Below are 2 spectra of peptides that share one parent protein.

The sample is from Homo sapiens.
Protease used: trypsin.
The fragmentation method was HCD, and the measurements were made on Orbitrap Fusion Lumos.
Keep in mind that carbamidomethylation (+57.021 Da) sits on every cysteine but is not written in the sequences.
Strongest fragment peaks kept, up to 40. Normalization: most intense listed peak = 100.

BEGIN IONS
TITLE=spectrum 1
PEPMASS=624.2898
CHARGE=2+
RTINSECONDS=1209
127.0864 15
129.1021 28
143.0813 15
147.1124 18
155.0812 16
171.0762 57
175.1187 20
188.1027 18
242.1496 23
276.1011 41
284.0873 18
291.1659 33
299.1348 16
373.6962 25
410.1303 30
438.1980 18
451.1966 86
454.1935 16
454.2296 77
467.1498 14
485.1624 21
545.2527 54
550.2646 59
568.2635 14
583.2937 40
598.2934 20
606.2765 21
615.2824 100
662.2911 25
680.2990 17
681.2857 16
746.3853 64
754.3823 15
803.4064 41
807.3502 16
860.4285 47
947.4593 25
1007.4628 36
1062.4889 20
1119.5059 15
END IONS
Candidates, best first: {"QGDSGGPVVCSGK": 0.99}
Ion assignments: 127.0864 internal GP-CO, 129.1021 y1-H2O, 147.1124 y1, 155.0812 internal GP, 284.0873 b3-NH3, 291.1659 y3, 299.1348 internal SGGP, 373.6962 y7^2, 451.1966 y4, 485.1624 b6-NH3, 550.2646 y5, 615.2824 precursor-H2O^2, 680.2990 b8-H2O, 681.2857 b8-NH3, 746.3853 y7, 803.4064 y8, 860.4285 y9, 947.4593 y10, 1062.4889 y11, 1119.5059 y12

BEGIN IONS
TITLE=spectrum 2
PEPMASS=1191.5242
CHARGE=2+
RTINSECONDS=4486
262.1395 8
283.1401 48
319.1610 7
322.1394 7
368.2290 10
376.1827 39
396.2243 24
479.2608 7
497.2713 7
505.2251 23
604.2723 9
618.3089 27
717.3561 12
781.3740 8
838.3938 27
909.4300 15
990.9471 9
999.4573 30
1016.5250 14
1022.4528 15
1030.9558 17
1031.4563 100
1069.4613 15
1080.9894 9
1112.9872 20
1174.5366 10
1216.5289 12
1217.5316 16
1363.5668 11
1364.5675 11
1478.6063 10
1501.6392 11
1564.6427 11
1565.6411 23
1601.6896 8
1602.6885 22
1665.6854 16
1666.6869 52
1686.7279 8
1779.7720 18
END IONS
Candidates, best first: {"SAYPGQITSNM(+15.99)FCAGYLEGGKD": 0.99}
Ion assignments: 262.1395 y2, 283.1401 internal PGQ, 319.1610 y3, 322.1394 b3, 376.1827 y4, 396.2243 internal PGQI, 497.2713 internal PGQIT, 505.2251 y5, 604.2723 b6, 618.3089 y6, 717.3561 b7, 781.3740 y7, 838.3938 y8, 909.4300 y9, 1030.9558 y19^2, 1069.4613 y10, 1216.5289 y11, 1217.5316 y11 iso1, 1363.5668 y12, 1364.5675 y12 iso1, 1564.6427 y14, 1601.6896 y15-CH4SO, 1665.6854 y15

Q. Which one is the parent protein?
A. Serine protease 1 (PRSS1, P00760, Bos taurus).

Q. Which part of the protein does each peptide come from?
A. SAYPGQITSNMFCAGYLEGGKD (173-194), QGDSGGPVVCSGK (197-209).

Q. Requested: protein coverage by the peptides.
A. Covered residues: 35/246 (14%).